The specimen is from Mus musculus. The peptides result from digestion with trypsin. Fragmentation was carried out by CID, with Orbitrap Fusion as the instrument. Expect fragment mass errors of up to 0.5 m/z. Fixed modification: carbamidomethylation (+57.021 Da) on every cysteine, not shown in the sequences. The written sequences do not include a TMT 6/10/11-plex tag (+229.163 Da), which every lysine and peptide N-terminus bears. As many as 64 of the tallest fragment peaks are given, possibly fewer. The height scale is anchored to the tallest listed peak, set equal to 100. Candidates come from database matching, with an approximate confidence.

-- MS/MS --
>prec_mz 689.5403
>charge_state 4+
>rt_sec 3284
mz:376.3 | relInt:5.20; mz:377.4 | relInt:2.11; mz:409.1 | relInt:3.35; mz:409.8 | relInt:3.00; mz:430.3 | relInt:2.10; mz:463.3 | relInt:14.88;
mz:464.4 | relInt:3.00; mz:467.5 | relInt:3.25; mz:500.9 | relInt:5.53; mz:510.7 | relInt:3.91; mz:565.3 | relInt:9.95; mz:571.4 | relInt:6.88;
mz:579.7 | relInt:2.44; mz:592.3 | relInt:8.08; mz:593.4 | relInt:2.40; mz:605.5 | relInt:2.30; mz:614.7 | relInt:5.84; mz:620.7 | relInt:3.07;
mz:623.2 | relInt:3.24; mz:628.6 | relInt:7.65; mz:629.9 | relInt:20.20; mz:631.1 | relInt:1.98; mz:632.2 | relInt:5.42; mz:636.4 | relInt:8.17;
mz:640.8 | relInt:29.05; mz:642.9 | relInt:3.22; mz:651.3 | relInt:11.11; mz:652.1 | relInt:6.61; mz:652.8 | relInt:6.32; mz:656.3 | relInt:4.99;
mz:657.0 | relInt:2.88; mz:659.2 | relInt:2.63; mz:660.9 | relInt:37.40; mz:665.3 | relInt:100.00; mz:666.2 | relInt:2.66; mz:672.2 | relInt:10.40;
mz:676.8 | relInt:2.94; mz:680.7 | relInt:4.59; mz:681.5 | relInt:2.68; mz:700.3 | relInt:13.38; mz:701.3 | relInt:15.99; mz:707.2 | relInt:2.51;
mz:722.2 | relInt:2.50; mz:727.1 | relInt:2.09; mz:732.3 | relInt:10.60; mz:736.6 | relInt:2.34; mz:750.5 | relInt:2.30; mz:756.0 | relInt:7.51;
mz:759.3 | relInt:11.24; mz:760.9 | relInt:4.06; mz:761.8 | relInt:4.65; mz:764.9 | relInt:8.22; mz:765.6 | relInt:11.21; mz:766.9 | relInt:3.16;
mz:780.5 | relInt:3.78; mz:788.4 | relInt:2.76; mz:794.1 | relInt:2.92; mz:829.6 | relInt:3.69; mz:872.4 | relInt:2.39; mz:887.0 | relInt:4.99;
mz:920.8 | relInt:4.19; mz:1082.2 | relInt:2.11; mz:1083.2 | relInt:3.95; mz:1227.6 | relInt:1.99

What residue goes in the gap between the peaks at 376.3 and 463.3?
The observed gap, 87.0, agrees with the residue mass of serine (S), 87.0.

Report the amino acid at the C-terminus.
It is lysine (K).

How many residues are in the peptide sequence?
20 residues in total.

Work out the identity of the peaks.
376.3 (y(1)), 463.3 (y(2)), 592.3 (y(3)), 672.2 (y(9)²⁺), 700.3 (y(10)²⁺), 764.9 (y(11)²⁺), 430.3 (b(2)), 1227.6 (b(9)), 651.3 (y(10)-H3PO4²⁺), 780.5 (y(12)-H3PO4²⁺), 565.3 (b(9)-H3PO4²⁺), 629.9 (b(10)-H3PO4²⁺), 759.3 (b(13)-H3PO4²⁺), 920.8 (b(15)-H3PO4²⁺), 665.3 (parent-H3PO4⁴⁺), 464.4 (y(2) 13C), 593.4 (y(3) 13C)

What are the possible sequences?
AEEEGGS(ph)EEEGSDRS(ph)PQESK
Reliability: high, 95%